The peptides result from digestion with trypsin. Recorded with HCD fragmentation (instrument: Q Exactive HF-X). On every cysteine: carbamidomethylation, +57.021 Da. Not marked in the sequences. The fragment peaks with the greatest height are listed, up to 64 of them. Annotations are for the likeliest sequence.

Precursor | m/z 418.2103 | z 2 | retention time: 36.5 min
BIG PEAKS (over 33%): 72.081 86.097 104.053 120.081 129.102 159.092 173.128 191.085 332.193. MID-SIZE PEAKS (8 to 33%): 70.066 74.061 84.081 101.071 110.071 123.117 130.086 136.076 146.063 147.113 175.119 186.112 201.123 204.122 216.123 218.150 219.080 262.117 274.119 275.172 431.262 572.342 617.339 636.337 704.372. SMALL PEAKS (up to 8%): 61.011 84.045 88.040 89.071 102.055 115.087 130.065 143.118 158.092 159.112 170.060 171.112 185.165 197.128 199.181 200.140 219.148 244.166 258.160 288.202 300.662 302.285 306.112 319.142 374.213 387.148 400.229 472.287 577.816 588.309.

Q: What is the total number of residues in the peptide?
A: 8 residues long.

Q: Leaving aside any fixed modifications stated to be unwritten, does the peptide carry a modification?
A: No reportable modification.

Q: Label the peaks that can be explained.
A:
* 147.113 = y1
* 218.150 = y2
* 275.172 = y3
* 332.193 = y4
* 431.262 = y5
* 617.339 = y6
* 704.372 = y7
* 219.080 = b2
* 129.102 = y1-H2O
* 130.086 = y1-NH3
* 200.140 = y2-H2O
* 201.123 = y2-NH3
* 300.662 = y6-NH3 2+
* 387.148 = b3-H2O
* 191.085 = a2
* 72.081 = V immonium
* 84.081 = K-NH3 immonium
* 104.053 = M immonium
* 159.092 = W immonium

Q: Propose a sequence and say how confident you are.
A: MSWVGGAK
Assignment confidence: 99%